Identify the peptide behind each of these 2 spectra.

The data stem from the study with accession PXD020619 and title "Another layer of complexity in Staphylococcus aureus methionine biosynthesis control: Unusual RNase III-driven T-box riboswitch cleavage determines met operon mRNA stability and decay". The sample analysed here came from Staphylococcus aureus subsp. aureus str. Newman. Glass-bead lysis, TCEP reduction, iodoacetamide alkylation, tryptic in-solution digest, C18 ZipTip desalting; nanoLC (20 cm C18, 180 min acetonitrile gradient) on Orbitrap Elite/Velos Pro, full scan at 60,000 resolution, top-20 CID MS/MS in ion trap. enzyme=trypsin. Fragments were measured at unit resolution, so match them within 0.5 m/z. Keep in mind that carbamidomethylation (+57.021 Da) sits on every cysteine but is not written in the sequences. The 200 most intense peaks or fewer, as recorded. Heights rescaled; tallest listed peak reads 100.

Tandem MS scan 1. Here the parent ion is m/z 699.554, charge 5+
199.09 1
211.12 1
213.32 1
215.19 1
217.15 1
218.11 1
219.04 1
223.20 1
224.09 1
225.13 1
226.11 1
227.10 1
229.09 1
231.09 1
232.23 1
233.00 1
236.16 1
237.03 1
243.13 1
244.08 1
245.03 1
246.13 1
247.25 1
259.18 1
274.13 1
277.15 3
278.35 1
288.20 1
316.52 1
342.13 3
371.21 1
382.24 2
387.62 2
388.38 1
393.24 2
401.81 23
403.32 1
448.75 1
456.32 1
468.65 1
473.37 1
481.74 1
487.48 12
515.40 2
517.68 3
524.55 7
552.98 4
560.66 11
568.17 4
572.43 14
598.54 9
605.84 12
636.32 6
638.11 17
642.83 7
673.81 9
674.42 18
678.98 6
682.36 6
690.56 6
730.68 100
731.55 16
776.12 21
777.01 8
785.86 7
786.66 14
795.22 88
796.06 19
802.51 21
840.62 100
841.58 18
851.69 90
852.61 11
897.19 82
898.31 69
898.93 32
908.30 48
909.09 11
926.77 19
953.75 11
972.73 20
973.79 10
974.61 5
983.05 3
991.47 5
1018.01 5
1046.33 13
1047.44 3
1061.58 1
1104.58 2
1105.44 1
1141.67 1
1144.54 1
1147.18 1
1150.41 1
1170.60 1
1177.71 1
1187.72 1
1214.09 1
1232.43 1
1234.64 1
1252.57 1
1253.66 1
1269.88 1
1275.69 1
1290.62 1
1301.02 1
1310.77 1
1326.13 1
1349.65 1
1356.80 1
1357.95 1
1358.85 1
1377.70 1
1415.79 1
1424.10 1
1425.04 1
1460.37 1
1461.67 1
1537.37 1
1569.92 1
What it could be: {"SHHNVGGLPEDMEFELIEPINTLFKDEVRK": "99%"}
Interpreted peaks:
387.62: y6(2+)
401.81: b8(2+)
517.68: y8(2+)
560.66: b15(3+)
572.43: b11(2+)
598.54: b16(3+)
605.84: y15(3+)
638.11: b12(2+)
730.68: y12(2+)
776.12: b14(2+)
795.22: y13(2+)
802.51: b8
840.62: b15(2+)
851.69: y14(2+)
897.19: b16(2+)
898.93: y15-H2O(2+)
908.30: y15(2+)
953.75: b17(2+)
972.73: y16(2+)
1018.01: b18(2+)
1046.33: y17(2+)

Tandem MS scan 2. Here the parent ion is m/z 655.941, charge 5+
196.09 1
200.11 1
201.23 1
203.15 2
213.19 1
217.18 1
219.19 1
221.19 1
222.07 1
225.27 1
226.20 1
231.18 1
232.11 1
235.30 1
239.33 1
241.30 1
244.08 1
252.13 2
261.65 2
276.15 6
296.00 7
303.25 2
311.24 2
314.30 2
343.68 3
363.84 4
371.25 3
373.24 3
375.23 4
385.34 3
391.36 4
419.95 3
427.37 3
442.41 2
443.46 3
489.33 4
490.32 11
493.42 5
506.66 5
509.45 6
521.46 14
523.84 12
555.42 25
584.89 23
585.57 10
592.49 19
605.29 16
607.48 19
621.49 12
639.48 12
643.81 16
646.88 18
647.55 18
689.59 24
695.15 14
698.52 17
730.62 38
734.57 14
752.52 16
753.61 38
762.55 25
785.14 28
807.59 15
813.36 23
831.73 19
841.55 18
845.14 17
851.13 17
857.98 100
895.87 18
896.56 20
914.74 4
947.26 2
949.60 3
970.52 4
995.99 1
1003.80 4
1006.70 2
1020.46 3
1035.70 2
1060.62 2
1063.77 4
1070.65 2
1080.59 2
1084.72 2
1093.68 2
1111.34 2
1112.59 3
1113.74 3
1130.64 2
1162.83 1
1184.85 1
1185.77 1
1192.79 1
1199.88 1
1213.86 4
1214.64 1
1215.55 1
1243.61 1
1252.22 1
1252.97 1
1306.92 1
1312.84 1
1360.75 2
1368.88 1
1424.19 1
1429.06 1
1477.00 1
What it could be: {"HIYAQIIDDNKGVTLAQASSKDSDIATTATK": "95%"}
Interpreted peaks:
363.84: b6(2+)
521.46: y5
592.49: y6 or b10(2+)
730.62: y22-H2O(3+)
734.57: b13(2+)
752.52: b21(3+)
753.61: y15-H2O(2+)
762.55: y15(2+)
785.14: b14(2+)
813.36: y24(3+)
841.55: b15(2+)
851.13: y25(3+)
857.98: b24(3+)
895.87: y18-H2O(2+) or b25(3+)
1063.77: b20(2+)